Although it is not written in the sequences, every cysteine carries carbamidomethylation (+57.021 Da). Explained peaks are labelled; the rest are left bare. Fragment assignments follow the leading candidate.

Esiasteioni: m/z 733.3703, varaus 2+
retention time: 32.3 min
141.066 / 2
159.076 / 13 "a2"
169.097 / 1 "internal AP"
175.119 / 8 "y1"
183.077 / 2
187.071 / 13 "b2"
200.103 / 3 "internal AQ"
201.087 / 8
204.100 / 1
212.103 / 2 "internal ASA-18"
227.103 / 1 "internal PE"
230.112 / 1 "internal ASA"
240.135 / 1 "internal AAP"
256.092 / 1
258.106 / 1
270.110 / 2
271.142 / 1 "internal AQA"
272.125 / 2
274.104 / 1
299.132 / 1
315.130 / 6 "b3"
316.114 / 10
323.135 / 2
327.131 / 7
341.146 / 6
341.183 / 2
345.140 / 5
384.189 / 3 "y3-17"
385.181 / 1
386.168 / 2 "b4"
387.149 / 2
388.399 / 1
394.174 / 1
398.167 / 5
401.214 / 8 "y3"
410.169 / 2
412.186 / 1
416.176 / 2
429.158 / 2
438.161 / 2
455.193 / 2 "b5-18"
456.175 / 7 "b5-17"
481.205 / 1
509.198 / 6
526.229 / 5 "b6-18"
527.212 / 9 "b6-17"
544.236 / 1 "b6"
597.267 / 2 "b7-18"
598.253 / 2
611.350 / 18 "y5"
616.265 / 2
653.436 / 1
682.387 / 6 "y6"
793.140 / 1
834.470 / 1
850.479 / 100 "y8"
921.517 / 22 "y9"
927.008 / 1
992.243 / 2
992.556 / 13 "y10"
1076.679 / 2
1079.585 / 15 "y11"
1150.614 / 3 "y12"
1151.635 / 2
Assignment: DAQASAAPAAPLPER via the M+1 peak
Confidence: favoured
Other possibilities: DAQ(deam)ASAAPAAPLPER, outside chance
Protein's organism: Homo sapiens
Observed mass: 1464.726 Da (M+1 peak)

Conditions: Species sampled: Homo sapiens. The protease here was trypsin. Spectra were acquired by HCD fragmentation.